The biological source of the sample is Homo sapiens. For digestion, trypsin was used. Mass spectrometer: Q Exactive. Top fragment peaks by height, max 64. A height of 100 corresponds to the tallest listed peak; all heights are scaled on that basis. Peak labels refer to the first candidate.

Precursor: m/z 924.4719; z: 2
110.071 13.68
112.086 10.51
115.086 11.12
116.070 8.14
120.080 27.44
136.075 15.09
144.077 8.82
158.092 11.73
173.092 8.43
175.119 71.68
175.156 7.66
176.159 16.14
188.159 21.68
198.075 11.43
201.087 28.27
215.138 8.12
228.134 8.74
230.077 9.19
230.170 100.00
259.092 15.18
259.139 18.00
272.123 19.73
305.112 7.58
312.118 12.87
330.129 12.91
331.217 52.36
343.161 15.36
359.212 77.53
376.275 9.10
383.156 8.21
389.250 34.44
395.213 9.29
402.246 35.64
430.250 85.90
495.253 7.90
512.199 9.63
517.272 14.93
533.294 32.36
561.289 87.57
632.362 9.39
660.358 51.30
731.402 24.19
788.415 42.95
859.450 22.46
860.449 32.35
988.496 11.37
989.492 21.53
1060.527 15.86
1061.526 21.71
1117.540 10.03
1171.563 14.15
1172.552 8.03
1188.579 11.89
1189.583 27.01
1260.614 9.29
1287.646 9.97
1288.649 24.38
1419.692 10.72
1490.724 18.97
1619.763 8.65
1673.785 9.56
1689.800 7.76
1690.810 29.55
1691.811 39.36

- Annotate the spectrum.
  175.119  y1
389.250  y3
731.402  y7
860.449  y8
989.492  y9
495.253  y9²⁺
1060.527  y10
1287.646  y12
359.212  b1
430.250  b2
561.289  b3
660.358  b4
788.415  b5
859.450  b6
988.496  b7
1117.540  b8
1188.579  b9
158.092  y1-NH3
259.139  y2-NH3
331.217  a1
533.294  a3
632.362  a4
173.092  AE-CO internal
201.087  AE internal
215.138  IT internal
228.134  VQ internal
259.092  EE internal
272.123  EAA internal
312.118  AEE-H2O internal
330.129  AEE internal
343.161  EAAA internal
112.086  imm R-NH3
230.170  intact tag

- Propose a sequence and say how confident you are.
  [TMT6plex]-EAMVQAEEAAAEITR (confident)

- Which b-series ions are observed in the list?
  b1, b2, b3, b4, b5, b6, b7, b8 and b9.

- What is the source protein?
  Nucleolar protein 56 (NOP56, O00567), residues 423 to 437.

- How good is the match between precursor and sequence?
  The expected m/z is 924.4722, making the error -0.3 ppm.